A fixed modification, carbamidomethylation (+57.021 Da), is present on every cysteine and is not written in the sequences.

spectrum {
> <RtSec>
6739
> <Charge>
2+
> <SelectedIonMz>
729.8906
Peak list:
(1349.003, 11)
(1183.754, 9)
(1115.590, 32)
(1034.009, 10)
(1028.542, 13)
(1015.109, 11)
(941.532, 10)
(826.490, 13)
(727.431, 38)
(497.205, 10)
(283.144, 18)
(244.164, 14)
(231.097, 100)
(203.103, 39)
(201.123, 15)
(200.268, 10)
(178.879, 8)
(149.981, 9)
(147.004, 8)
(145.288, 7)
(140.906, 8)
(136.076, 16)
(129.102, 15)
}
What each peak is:
m/z 129.102: y(1)-H2O
m/z 201.123: int(IS)
m/z 203.103: a(2)
m/z 231.097: b(2)
m/z 244.164: y(2)
m/z 727.431: y(7)
m/z 826.490: y(8)
m/z 941.532: y(9)
m/z 1028.542: y(10)
m/z 1115.590: y(11)
Candidate peptides:
1) TEISSDVPATTLPK 99%
Modifications: none; Molecular formula: C63H107N15O24; Theoretical neutral mass: 1457.7613 Da; Mass error: +3.6 ppm; Backbone bonds with an ion: 7 of 13; Source protein: Outer envelope pore protein 37, chloroplastic (LOC112277960, A0A2K1ICQ5); Taxon: Physcomitrium patens; Order not fixed by the main ion series: T1-E2, P8-L12, P13-K14

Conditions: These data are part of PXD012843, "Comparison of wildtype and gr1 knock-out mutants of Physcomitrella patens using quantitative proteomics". Sample species: Physcomitrium patens. Sample conditions: material: protonema; treatment: high light; time: 1 h; mixed genotypes: wild type background (plastid roGFP2 sensor line) and gr1 knockout. The digest was prepared with trypsin. Instrument: Q Exactive (fragmentation by HCD).